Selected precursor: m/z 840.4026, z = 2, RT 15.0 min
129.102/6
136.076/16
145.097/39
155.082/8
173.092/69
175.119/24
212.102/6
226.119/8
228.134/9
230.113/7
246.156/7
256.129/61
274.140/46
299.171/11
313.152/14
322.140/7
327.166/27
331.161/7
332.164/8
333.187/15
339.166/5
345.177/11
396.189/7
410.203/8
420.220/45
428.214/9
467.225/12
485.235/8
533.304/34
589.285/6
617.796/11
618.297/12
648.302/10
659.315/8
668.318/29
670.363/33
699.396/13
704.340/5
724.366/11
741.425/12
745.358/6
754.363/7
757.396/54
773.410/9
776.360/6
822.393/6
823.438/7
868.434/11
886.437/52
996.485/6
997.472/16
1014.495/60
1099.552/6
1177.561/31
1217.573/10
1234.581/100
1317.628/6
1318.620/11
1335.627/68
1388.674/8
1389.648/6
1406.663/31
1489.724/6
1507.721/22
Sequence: TATATGYQESHLSSAR - 99%
Matched intensity: 85%
Bonds covered: 14 of 15
Source protein: Nuclear pore membrane glycoprotein 210 (NUP210, Q8TEM1)
Protein positions: 857-872
Taxon: Homo sapiens
Precursor neutral mass: 1678.791 Da
Fragment matches:
  136.076 immonium Y
  145.097 a2
  155.082 b2-H2O
  173.092 b2
  175.119 y1
  212.102 int. ATG-H2O
  230.113 int. ATG
  246.156 y2
  256.129 b3-H2O
  274.140 b3
  322.140 int. TGY
  327.166 b4-H2O
  331.161 int. TATG
  333.187 y3
  345.177 b4
  420.220 y4
  428.214 b5-H2O
  467.225 int. ESHL
  485.235 b6-H2O
  533.304 y5
  589.285 y10²⁺
  617.796 y11²⁺
  618.297 y11²⁺ iso1
  648.302 b7-H2O
  659.315 y12-H2O²⁺
  668.318 y12²⁺
  670.363 y6
  745.358 y14-H2O²⁺
  754.363 y14²⁺
  757.396 y7
  776.360 b8-H2O
  868.434 y8-H2O
  886.437 y8
  996.485 y9-H2O
  997.472 y9-NH3
  1014.495 y9
  1177.561 y10
  1234.581 y11
  1317.628 y12-H2O
  1335.627 y12
  1389.648 y13-NH3
  1406.663 y13
  1507.721 y14

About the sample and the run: organism=Homo sapiens. Conditions of this sample: clinical group: histologically normal; time: adult; material: monocytes; extract: basic reversed-phase peptide fractionation; method: basic reversed-phase fractionation, LTQ Orbitrap Elite; fraction: 15. Fragmentation | HCD.